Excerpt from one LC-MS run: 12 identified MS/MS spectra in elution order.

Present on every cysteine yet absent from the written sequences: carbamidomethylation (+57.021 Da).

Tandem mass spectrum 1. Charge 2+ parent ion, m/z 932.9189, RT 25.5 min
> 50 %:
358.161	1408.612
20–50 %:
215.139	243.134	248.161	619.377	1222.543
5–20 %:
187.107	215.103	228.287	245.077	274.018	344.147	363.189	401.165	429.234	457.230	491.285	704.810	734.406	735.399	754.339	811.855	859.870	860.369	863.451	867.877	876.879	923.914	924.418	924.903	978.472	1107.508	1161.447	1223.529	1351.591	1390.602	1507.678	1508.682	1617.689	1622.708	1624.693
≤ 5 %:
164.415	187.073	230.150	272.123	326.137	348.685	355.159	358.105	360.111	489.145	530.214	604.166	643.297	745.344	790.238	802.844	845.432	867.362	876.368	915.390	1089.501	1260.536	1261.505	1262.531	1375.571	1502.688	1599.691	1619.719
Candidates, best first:
* IEDVGEDEDEDKKDTK (confident, 99%)
Elemental formula: C75H121N19O36
Matched intensity: 84%
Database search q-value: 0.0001
Explained peaks: 187.073 GE internal, 187.107 DV-CO internal, 215.103 DV internal, 215.139 a2+, 230.150 y2-H2O+, 243.134 b2+, 245.077 ED internal, 248.161 y2+, 272.123 DVG internal, 326.137 EDV-H2O internal, 344.147 EDV internal, 358.161 b3+, 363.189 y3+, 401.165 EDVG internal, 429.234 a4+, 457.230 b4+, 489.145 EDED internal, 491.285 y4+, 619.377 y5+, 643.297 b6+, 704.810 y12++, 734.406 y6+, 745.344 y13-H2O++, 754.339 y13++, 802.844 y14-H2O++, 811.855 y14++, 845.432 y7-H2O+, 859.870 b15++, 860.369 b15++ iso1, 863.451 y7+, 867.362 y15-H2O++, 867.877 y15-NH3++, 876.368 y15++, 923.914 p-H2O++, 924.418 p-NH3++, 978.472 y8+, 1089.501 y9-H2O+, 1107.508 y9+, 1222.543 y10+, 1351.591 y11+, 1390.602 y12-H2O+, 1408.612 y12+, 1507.678 y13+, 1508.682 y13+ iso1, 1617.689 b14+, 1622.708 y14+

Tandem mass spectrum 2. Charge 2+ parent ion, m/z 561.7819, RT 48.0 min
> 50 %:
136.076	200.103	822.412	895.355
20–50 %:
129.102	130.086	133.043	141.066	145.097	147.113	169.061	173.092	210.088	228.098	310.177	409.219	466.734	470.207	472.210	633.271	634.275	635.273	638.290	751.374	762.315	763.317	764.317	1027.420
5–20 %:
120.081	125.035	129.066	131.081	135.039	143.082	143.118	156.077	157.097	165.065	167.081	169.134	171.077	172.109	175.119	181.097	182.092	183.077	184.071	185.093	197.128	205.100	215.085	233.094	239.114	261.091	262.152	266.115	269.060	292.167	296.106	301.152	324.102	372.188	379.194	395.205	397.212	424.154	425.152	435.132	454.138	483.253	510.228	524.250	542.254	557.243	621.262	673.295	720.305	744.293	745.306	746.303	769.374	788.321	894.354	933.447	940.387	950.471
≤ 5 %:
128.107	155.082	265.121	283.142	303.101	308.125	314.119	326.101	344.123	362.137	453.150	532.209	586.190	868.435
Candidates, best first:
* TAQAINDFSR (confident, 99%)
Elemental formula: C47H75N15O17
Matched intensity: 20%
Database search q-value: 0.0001
Explained peaks: 120.081 imm(F), 145.097 a2+, 155.082 b2-H2O+, 173.092 b2+, 175.119 y1+, 262.152 y2+, 283.142 b3-H2O+, 301.152 b3+, 372.188 b4+, 409.219 y3+, 466.734 y8-H2O++, 524.250 y4+, 621.262 y5-NH3+, 638.290 y5+, 751.374 y6+, 822.412 y7+, 933.447 y8-NH3+, 950.471 y8+
Further peaks fit a co-eluting peptide: DGYDYDGYR (2+, m/z 562.22): 395.205 y3+, 510.228 y4+, 673.295 y5+, 788.321 y6+

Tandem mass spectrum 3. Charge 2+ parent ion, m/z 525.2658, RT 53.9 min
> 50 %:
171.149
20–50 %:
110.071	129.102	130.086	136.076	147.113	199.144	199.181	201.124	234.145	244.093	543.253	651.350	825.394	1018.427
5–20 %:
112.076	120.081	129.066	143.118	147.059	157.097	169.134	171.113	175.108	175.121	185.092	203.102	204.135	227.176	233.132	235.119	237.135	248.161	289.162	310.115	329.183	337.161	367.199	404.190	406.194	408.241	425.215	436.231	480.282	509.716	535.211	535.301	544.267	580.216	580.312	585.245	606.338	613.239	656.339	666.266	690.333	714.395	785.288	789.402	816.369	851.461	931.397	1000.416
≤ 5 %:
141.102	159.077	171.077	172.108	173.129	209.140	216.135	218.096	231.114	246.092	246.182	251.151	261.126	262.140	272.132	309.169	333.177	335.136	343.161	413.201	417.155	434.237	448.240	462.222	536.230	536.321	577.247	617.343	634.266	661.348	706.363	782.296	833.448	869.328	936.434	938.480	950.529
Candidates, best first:
* M[+15.9949]LVLDEADK (probable, 90%)
Elemental formula: C44H76N10O17S
Matched intensity: 15%
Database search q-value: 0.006
Explained peaks: 129.102 y1-H2O+, 130.086 y1-NH3+, 147.113 y1+, 233.132 a2+, 261.126 b2+, 262.140 y2+, 333.177 y3+, 337.161 y6-NH3++, 462.222 y4+, 577.247 y5+, 690.333 y6+, 789.402 y7+
Further peaks fit a co-eluting peptide: AGAHVVAPSDMMDNR (3+, m/z 524.24): 129.066 b2+, 175.121 y1+, 289.162 y2+, 404.190 y3+, 436.231 b5+, 535.301 b6+, 606.338 b7+, 666.266 y5+

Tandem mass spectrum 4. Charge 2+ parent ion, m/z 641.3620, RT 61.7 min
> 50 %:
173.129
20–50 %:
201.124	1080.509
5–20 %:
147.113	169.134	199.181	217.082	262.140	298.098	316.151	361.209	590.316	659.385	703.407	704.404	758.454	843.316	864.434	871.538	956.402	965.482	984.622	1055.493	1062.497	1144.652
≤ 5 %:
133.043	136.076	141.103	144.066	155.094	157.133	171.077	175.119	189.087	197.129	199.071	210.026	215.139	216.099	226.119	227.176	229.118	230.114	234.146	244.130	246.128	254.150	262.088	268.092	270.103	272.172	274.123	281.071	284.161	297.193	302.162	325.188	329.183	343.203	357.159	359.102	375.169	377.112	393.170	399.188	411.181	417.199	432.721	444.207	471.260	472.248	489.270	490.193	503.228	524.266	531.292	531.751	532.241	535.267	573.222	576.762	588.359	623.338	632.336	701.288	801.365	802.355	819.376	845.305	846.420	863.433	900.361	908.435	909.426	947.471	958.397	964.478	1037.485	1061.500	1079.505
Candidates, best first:
* HCILVATAVAAR (confident, 99%)
Elemental formula: C55H96N18O15S
Matched intensity: 16%
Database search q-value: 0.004
Explained peaks: 133.043 imm(C(cam)), 175.119 y1+, 270.103 a2+, 298.098 b2+, 393.170 b3-H2O+, 411.181 b3+, 524.266 b4+, 623.338 b5+, 659.385 y7+, 758.454 y8+, 871.538 y9+, 984.622 y10+, 1144.652 y11+
Further peaks fit a co-eluting peptide: SLDTCLTQVDK (2+, m/z 640.32): 147.113 y1+, 201.124 b2+, 262.140 y2+, 316.151 b3+, 361.209 y3+, 417.199 b4+, 489.270 y4+, 590.316 y5+, 863.433 y7+, 964.478 y8+, 1079.505 y9+

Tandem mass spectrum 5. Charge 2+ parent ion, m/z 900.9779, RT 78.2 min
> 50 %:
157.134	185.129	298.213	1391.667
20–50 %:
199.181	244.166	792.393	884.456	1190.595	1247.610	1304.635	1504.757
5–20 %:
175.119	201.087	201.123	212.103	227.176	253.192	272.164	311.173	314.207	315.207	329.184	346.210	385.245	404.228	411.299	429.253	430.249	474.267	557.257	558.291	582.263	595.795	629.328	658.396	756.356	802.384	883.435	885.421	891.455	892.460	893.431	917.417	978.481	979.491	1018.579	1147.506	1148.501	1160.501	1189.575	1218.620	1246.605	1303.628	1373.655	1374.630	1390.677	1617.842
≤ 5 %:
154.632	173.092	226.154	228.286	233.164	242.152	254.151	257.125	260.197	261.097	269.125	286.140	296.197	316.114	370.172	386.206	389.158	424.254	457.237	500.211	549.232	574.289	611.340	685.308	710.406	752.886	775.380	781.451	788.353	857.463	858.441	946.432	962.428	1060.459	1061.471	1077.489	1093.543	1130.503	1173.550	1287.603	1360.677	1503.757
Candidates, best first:
* AIIISGGPNSVYAENAPK (confident, 99%)
Elemental formula: C80H129N21O26
Matched intensity: 51%
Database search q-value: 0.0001
Explained peaks: 157.134 a2+, 173.092 AE-CO internal, 185.129 b2+, 199.181 II-CO internal, 201.087 AE internal, 201.123 IS internal, 212.103 PN internal, 226.154 y2-H2O+, 227.176 II internal, 244.166 y2+, 269.125 GPN internal, 296.197 IIS-H2O internal, 298.213 b3+, 314.207 IIS internal, 315.207 y3+, 411.299 b4+, 429.253 y4+, 558.291 y5+, 629.328 y6+, 792.393 y7+, 891.455 y8+, 892.460 p-NH3++, 978.481 y9+, 979.491 y9+ iso1, 1189.575 y11+, 1246.605 y12+, 1303.628 y13+, 1373.655 y14-NH3+, 1390.677 y14+, 1503.757 y15+

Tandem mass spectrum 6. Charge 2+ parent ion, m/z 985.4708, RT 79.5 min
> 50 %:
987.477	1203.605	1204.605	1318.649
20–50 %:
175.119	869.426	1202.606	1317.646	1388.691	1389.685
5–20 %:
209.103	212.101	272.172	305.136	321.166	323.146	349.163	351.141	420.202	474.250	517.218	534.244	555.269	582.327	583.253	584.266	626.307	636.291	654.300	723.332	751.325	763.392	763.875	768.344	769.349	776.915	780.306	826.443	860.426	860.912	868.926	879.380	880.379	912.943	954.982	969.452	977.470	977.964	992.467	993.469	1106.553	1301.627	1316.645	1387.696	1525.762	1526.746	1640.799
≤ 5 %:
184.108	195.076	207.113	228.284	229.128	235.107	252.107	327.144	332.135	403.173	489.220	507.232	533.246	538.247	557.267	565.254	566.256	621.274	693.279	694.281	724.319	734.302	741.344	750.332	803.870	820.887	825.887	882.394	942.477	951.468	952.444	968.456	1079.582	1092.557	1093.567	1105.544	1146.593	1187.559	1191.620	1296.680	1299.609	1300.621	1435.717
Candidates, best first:
* FSPNHANPIIVSCGWDR (confident, 99%)
Elemental formula: C87H128N26O25S
Matched intensity: 21%
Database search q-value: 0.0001
Explained peaks: 175.119 y1+, 207.113 a2+, 235.107 b2+, 533.246 y4+, 555.269 a5+, 565.254 b5-H2O+, 583.253 b5+, 626.307 a6+, 636.291 b6-H2O+, 654.300 b6+, 693.279 y5+, 750.332 b7-H2O+, 751.325 b7-NH3+, 768.344 b7+, 780.306 y6+, 879.380 y7+, 992.467 y8+, 1105.544 y9+, 1202.606 y10+, 1299.609 y11-NH3+, 1300.621 y11-NH3+ iso1, 1301.627 y11-NH3+ iso2, 1316.645 y11+, 1387.696 y12+

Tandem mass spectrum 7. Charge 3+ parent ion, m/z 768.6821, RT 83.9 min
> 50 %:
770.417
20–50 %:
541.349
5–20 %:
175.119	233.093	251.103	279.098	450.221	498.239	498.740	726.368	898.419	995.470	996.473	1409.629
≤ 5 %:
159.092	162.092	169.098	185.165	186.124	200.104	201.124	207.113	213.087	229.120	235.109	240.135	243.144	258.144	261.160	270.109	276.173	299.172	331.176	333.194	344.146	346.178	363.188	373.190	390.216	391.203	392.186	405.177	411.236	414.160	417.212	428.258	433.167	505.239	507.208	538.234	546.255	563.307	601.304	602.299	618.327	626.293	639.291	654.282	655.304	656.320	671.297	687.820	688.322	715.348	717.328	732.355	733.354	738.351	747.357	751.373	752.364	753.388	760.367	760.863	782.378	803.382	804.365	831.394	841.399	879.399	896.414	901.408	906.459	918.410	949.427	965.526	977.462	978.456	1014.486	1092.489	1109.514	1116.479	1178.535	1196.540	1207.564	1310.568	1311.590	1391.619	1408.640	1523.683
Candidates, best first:
* YDLDFKNPDSNPGDYLSSEK (confident, 99%)
Elemental formula: C101H146N24O38
Matched intensity: 39%
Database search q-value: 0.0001
Explained peaks: 251.103 a2+, 258.144 y2-H2O+, 270.109 PGD internal, 279.098 b2+, 344.146 DLD internal, 363.188 y3+, 390.216 FKN internal, 392.186 b3+, 414.160 NPDS internal, 450.221 y4+, 498.239 y9++, 498.740 y9++ iso1, 505.239 DFKN internal, 507.208 b4+, 546.255 y10-H2O++, 563.307 y5+, 654.282 b5+, 726.368 y6+, 782.378 b6+, 841.399 y7+, 879.399 b7-NH3+, 896.414 b7+, 898.419 y8+, 977.462 y9-H2O+, 978.456 y9-NH3+, 995.470 y9+, 996.473 y9+ iso1, 1092.489 y10-NH3+, 1109.514 y10+, 1178.535 y11-H2O+, 1196.540 y11+, 1311.590 y12+, 1391.619 y13-NH3+, 1408.640 y13+

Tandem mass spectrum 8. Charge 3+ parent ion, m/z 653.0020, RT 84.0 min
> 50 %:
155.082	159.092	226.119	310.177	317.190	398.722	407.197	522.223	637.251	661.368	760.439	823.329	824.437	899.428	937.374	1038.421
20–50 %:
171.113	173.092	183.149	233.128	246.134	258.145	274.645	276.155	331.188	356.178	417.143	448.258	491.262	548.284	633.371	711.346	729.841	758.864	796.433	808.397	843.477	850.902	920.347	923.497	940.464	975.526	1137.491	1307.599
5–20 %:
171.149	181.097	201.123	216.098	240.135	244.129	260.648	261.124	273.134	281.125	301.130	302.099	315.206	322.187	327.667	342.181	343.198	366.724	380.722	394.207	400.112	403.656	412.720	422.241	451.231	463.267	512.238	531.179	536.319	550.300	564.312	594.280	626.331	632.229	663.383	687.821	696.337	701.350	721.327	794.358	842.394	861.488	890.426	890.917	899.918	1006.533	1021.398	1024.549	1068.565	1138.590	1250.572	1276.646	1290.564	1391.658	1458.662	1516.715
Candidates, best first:
* ATAVVNGEFKDISLSDYK (probable, 90%)
Elemental formula: C87H137N21O30
Matched intensity: 13%
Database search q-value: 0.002
Explained peaks: 155.082 b2-H2O+, 173.092 b2+, 226.119 b3-H2O+, 244.129 b3+, 310.177 y2+, 315.206 a4+, 343.198 b4+, 407.197 y3-H2O+, 512.238 y4+, 701.350 y12++, 940.464 y8+, 1068.565 y9+

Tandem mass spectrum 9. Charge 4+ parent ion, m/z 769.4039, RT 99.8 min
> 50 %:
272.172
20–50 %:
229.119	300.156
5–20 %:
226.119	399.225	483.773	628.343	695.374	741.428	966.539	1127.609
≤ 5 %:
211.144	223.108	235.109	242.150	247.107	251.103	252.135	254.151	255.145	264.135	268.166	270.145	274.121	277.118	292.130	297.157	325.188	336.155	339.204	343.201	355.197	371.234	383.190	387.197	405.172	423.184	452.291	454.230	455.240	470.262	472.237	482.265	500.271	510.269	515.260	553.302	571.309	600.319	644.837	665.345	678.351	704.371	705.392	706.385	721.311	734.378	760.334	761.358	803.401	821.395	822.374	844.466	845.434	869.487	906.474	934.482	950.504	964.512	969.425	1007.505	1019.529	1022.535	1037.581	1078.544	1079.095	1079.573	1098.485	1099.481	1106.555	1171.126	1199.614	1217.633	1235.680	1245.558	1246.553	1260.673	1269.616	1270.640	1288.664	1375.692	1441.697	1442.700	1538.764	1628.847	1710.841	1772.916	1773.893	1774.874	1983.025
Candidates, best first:
* DIAVTAYSPLGSPDRPGAAPTAPQLLQDPR (confident, 99%)
Elemental formula: C135H216N38O44
Matched intensity: 75%
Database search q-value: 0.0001
Explained peaks: 211.144 PL internal, 223.108 YS-CO internal, 226.119 PQ internal, 229.119 b2+, 235.109 AY internal, 242.150 QL internal, 251.103 YS internal, 252.135 APT-H2O internal, 255.145 y2-NH3+, 268.166 PLG internal, 270.145 APT internal, 272.172 y2+, 297.157 APQ internal, 300.156 b3+, 336.155 TAY internal, 339.204 PQL internal, 343.201 AVTA internal, 355.197 SPLG internal, 387.197 y3+, 399.225 b4+, 452.291 PQLL internal, 454.230 LQDP internal, 470.262 LLQD internal, 482.265 b5-H2O+, 483.773 y8++, 500.271 b5+, 515.260 y4+, 553.302 b6-H2O+, 571.309 b6+, 628.343 y5+, 695.374 PQLLQD internal, 734.378 b7+, 741.428 y6+, 803.401 b8-H2O+, 821.395 b8+, 844.466 y16++, 869.487 y7+, 950.504 y18++, 966.539 y8+, 1019.529 b21++, 1022.535 y20++, 1037.581 y9+, 1127.609 y22++, 1171.126 y23++, 1235.680 y11+

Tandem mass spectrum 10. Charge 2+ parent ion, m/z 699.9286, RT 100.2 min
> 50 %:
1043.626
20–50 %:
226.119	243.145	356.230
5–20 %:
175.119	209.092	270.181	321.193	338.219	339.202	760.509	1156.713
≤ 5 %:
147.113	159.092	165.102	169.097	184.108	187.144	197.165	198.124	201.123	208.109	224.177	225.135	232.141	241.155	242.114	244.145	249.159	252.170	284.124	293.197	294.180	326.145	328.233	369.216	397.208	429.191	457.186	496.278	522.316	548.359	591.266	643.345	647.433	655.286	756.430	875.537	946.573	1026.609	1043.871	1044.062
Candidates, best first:
* NKIPADIVFIIR (confident, 99%)
Elemental formula: C66H111N17O16
Matched intensity: 77%
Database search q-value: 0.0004
Explained peaks: 169.097 PA internal, 175.119 y1+, 225.135 b2-H2O+, 226.119 b2-NH3+, 243.145 b2+, 284.124 PAD internal, 328.233 a3+, 338.219 b3-H2O+, 339.202 b3-NH3+, 356.230 b3+, 397.208 IPAD internal, 496.278 PADIV internal, 522.316 y9++, 548.359 y4+, 643.345 PADIVF internal, 760.509 y6+, 875.537 y7+, 946.573 y8+, 1026.609 y9-NH3+, 1043.626 y9+, 1156.713 y10+

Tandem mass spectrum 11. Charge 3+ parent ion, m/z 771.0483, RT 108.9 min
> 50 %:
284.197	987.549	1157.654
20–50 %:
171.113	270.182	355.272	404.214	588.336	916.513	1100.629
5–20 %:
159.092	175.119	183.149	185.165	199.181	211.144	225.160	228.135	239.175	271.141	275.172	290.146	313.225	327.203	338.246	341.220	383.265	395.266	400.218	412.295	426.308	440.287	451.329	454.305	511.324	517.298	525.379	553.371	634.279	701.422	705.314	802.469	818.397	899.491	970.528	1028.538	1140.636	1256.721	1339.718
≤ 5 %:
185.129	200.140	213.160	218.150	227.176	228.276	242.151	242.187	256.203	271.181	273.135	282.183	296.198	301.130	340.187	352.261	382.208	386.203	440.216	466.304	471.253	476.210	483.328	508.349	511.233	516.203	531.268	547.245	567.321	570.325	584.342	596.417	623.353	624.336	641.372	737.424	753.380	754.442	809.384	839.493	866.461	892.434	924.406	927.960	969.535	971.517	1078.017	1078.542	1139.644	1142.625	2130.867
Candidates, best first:
* GVNWACFHPTLPLIASAADDR (probable, 90%)
Elemental formula: C103H155N29O30S
Matched intensity: 10%
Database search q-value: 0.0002
Explained peaks: 159.092 imm(W), 175.119 y1+, 271.141 b3+, 290.146 y2+, 476.210 y4+, 511.233 b5-NH3+, 547.245 y5+, 634.279 y6+, 705.314 y7+, 818.397 y8+, 892.434 y16++, 927.960 y17++, 1028.538 y10+, 1078.017 y19++, 1339.718 y13+
Further peaks fit a co-eluting peptide: LGLVGLANTLAIEGAK (2+, m/z 770.46): 171.113 b2+, 218.150 y2+, 275.172 y3+, 284.197 b3+, 383.265 b4+, 404.214 y4+, 440.287 b5+, 517.298 y5+, 553.371 b6+, 588.336 y6+, 701.422 y7+, 802.469 y8+, 839.493 b9+, 916.513 y9+, 987.549 y10+, 1100.629 y11+, 1157.654 y12+, 1256.721 y13+

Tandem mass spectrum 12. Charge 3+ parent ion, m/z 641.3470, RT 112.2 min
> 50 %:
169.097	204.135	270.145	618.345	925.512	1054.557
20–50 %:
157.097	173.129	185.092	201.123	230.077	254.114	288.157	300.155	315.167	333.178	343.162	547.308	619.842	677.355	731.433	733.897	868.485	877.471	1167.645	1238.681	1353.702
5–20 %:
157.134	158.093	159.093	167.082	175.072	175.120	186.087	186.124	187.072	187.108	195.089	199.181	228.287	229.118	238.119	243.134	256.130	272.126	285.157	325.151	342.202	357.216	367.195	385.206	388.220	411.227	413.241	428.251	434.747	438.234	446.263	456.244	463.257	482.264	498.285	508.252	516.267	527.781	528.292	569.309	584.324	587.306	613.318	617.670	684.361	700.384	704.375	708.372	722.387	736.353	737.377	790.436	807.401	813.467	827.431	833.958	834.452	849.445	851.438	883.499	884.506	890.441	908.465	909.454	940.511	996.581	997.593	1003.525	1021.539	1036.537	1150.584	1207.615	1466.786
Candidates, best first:
* APSSLLDALEGHLATLEGK (confident, 99%)
Elemental formula: C84H140N22O29
Matched intensity: 77%
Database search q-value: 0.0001
Explained peaks: 157.097 PS-CO internal, 167.082 PS-H2O internal, 169.097 b2+, 173.129 SL-CO internal, 175.072 SS internal, 185.092 PS internal, 186.124 y2-H2O+, 187.072 DA internal, 187.108 y2-NH3+, 195.089 GH internal, 201.123 SL internal, 204.135 y2+, 229.118 LD internal, 238.119 b3-H2O+, 243.134 LE internal, 254.114 PSS-H2O internal, 256.130 b3+, 270.145 SSL-H2O internal, 272.126 PSS internal, 288.157 SSL internal, 300.155 LDA internal, 315.167 y3-H2O+, 325.151 b4-H2O+, 333.178 y3+, 342.202 LLD internal, 343.162 b4+, 357.216 y7-H2O++, 385.206 PSSL internal, 413.241 LLDA internal, 428.251 y4-H2O+, 434.747 y8++, 438.234 b5-H2O+, 446.263 y4+, 456.244 b5+, 463.257 y9++, 527.781 y10++, 547.308 y5+, 584.324 y11++, 587.306 b12-H2O++, 613.318 PSSLLD internal, 617.670 y18+++, 618.345 y6+, 619.842 y12++, 677.355 y13++, 684.361 b7+, 731.433 y7+, 733.897 y14++, 737.377 b8-H2O+, 790.436 y15++, 833.958 y16++, 868.485 b9+, 877.471 y17++, 925.512 y9+, 1036.537 b11-H2O+, 1054.557 b11+, 1167.645 y11+, 1238.681 y12+, 1353.702 y13+, 1466.786 y14+

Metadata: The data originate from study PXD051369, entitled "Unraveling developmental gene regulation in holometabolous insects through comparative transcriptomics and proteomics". The sample comes from Bombyx mori. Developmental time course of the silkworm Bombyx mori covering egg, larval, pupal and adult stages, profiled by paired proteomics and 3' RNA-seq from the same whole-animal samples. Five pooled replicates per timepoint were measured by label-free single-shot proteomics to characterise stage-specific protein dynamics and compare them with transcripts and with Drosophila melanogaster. Recorded for this sample: material: whole animal; time: egg, freshly laid (white); stage: egg. The digesting enzyme was trypsin. Setup: Orbitrap Exploris 480, HCD.